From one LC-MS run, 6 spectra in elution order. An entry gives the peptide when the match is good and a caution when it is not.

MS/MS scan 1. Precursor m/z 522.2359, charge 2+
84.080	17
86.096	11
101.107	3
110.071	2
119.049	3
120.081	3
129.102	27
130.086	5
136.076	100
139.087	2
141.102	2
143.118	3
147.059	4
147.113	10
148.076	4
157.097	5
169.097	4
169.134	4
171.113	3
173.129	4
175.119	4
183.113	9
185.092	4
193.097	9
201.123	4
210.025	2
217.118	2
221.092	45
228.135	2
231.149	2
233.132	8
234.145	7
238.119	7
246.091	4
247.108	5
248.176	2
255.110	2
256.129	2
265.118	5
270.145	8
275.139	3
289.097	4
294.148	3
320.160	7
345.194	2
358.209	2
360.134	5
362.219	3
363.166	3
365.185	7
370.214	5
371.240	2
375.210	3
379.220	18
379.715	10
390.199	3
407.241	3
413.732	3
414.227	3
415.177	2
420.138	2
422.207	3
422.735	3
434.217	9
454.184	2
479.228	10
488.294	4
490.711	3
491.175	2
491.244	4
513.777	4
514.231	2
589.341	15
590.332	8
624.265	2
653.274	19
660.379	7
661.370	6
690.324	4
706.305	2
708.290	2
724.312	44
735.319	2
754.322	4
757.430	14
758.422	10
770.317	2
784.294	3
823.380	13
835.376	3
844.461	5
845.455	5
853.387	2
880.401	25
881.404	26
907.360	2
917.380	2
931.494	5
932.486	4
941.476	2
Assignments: 147.113 is y1 +K; 234.145 is y2 +S; 365.185 is y3 +M; 479.228 is y4 +N; 653.274 is y5 +C(+71.04); 724.312 is y6 +A; 823.380 is y7 +V; 880.401 is y8 +G; 221.092 is b2 +YG; 320.160 is b3 +V; 129.102 is y1-H2O; 130.086 is y1-NH3; 217.118 is y2-NH3; 706.305 is y6-H2O; 193.097 is a2; 143.118 is int(VA-CO); 157.097 is int(GV); 171.113 is int(VA); 228.135 is int(GVA); 246.091 is int(AC(+71.04)); 289.097 is int(C(+71.04)N); 360.134 is int(AC(+71.04)N); 420.138 is int(C(+71.04)NM); 491.175 is int(AC(+71.04)NM); 84.080 is imm(K-NH3); 101.107 is imm(K); 136.076 is imm(Y); 881.404 is y8 isotope
Likeliest peptide: YGVAC(+71.04)NMSK, probability 0.90
Error: -0.3 ppm
Bond coverage: 8 of 8
Residues whose order the peaks leave open: none

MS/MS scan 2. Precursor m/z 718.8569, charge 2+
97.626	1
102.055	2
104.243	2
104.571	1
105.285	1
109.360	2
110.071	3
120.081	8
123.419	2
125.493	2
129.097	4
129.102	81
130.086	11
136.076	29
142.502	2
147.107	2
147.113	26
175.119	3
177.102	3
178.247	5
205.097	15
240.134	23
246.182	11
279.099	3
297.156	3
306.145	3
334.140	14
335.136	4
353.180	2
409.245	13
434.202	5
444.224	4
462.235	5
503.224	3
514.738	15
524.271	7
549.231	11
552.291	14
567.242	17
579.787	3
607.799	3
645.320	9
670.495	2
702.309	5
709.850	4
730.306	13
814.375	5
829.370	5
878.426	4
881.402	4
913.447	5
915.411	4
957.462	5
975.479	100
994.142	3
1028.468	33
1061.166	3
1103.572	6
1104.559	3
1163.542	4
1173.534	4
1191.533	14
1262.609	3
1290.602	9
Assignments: 147.113 is y1 +K; 246.182 is y2 +V; 409.245 is y3 +Y; 524.271 is y4 +D; 878.426 is y8; 975.479 is y9 +P; 1103.572 is y10 +K; 552.291 is y10++; 645.320 is y12++ +GE; 205.097 is b2 +FG; 334.140 is b3 +E; 462.235 is b4 +K; 814.375 is b8; 913.447 is b9 +V; 1028.468 is b10 +D; 514.738 is b10++; 1191.533 is b11 +Y; 1290.602 is b12 +V; 129.102 is y1-H2O; 130.086 is y1-NH3; 957.462 is y9-H2O; 444.224 is b4-H2O; 177.102 is a2; 306.145 is a3; 1163.542 is a11; 1262.609 is a12; 709.850 is p-H2O++; 279.099 is int(DY); 567.242 is int(PD(-18.01)GTVD); 102.055 is imm(E); 120.081 is imm(F); 136.076 is imm(Y)
Likeliest peptide: FGEKPD(-18.01)GTVDYVK, probability 0.65; FGEKPDGT(-18.01)VDYVK, probability 0.20; anything else, probability 0.15

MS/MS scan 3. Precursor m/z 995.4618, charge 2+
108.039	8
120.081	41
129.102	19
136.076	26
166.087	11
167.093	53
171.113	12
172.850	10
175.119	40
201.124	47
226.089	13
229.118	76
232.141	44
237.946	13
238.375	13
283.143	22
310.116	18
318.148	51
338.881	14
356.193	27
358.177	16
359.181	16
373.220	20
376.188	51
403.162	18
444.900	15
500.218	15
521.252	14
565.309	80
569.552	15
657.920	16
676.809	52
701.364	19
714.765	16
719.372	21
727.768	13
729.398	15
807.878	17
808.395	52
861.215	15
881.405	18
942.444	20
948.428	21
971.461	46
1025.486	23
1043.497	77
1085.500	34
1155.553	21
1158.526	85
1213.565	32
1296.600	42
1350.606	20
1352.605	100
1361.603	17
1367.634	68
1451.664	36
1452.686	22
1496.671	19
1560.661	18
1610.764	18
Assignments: 175.119 is y1 +R; 373.220 is y3 +PT; 942.444 is y7; 1043.497 is y8 +T; 1158.526 is y9 +D; 1352.605 is y10 +H(+57.02); 676.809 is y10++; 1451.664 is y11 +V; 807.878 is y12++ +Y; 881.405 is y13++ +F; 229.118 is b2 +EV; 376.188 is b3 +F; 356.193 is y3-NH3; 1025.486 is y8-H2O; 358.177 is b3-H2O; 201.124 is a2; 310.116 is int(H(+57.02)D); 120.081 is imm(F); 136.076 is imm(Y)
Likeliest peptide: EVFYVH(+57.02)DTQYFMPTR, probability 0.75; anything else, probability 0.25

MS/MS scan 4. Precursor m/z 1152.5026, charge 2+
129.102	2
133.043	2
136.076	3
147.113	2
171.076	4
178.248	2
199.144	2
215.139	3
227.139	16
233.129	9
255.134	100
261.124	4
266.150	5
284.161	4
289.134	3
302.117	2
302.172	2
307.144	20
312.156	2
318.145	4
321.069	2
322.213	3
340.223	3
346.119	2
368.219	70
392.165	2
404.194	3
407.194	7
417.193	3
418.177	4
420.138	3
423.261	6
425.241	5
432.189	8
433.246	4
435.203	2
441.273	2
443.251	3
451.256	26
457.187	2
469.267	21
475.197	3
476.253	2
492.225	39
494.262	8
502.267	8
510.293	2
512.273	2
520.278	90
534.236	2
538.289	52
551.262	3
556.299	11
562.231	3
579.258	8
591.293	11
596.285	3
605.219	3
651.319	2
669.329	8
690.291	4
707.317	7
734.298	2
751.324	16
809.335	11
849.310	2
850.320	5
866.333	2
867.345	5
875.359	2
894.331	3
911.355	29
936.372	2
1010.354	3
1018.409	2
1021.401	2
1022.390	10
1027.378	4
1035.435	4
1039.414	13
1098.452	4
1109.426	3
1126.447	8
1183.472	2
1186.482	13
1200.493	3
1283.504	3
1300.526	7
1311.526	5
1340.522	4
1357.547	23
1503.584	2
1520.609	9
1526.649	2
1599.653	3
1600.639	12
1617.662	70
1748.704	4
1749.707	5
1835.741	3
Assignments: 147.113 is y1 +K; 307.144 is y2 +C(+57.02); 435.203 is y3 +Q; 492.225 is y4 +G; 591.293 is y5 +V; 751.324 is y6 +C(+57.02); 911.355 is y7 +C(+57.02); 1039.414 is y8 +Q; 1186.482 is y9 +F; 1300.526 is y10 +N; 1357.547 is y11 +G; 1520.609 is y12 +Y; 1617.662 is y13 +P; 809.335 is y13++; 1748.704 is y14 +M; 1835.741 is y15 +S; 255.134 is b2 +(+26.02)-LD; 368.219 is b3 +L; 469.267 is b4 +T; 556.299 is b5 +S; 129.102 is y1-H2O; 289.134 is y2-H2O; 417.193 is y3-H2O; 418.177 is y3-NH3; 475.197 is y4-NH3; 734.298 is y6-NH3; 894.331 is y7-NH3; 1022.390 is y8-NH3; 1283.504 is y10-NH3; 1340.522 is y11-NH3; 1503.584 is y12-NH3; 1600.639 is y13-NH3; 451.256 is b4-H2O; 538.289 is b5-H2O; 669.329 is b6-H2O; 227.139 is a2; 340.223 is a3; 441.273 is a4; 215.139 is int(LT); 233.129 is int(PY-CO); 261.124 is int(PY); 284.161 is int(LTS-H2O); 302.172 is int(LTS); 318.145 is int(PYG); 321.069 is int(C(+57.02)C(+57.02)); 346.119 is int(GQC(+57.02)); 392.165 is int(MPY); 420.138 is int(C(+57.02)C(+57.02)V); 432.189 is int(PYGN); 579.258 is int(PYGNF); 707.317 is int(PYGNFQ); 133.043 is imm(C(cam)); 136.076 is imm(Y); 1749.707 is y14 isotope
Likeliest peptide: (+26.02)-LDLTSMPYGNFQC(+57.02)C(+57.02)VGQC(+57.02)K, probability 0.90
Error: +2.7 ppm
Bond coverage: 17 of 18
Residues whose order the peaks leave open: L1-D2

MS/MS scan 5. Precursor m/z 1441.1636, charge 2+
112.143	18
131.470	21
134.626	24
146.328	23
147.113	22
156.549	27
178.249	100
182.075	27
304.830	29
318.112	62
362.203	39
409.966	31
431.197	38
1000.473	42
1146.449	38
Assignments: 147.113 is y1 +K; 362.203 is y3 +TN; 1000.473 is y9; 318.112 is b3 +GME; 431.197 is b4 +L
Likeliest peptide: GMELIASENFVSDEVMQAM(+15.99)GSYLTNK with an M+1 precursor, probability 0.55; anything else, probability 0.45

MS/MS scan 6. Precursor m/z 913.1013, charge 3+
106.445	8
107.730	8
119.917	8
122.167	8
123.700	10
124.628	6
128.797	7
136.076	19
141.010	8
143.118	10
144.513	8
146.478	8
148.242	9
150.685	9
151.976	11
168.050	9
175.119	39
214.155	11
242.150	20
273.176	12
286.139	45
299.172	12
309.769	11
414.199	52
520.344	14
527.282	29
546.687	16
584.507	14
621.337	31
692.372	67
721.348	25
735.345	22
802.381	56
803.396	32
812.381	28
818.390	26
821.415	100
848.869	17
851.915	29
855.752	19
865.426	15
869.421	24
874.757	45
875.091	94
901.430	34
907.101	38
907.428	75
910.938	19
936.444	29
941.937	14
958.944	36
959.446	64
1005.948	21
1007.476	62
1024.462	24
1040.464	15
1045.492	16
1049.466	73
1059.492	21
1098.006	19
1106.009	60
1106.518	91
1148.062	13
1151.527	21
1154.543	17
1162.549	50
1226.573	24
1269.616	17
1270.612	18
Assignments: none made
Likeliest peptide: not identified

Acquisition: Sampled organism(s): Prevotella intermedia ATCC 25611 = DSM 20706. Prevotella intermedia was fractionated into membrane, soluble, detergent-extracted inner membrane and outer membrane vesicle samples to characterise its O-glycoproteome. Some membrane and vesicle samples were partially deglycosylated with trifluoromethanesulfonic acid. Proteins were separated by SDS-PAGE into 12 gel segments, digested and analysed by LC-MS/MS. Sample conditions: strain: ATCC 25611. Protease used: trypsin. Source instrument: Orbitrap Fusion Lumos.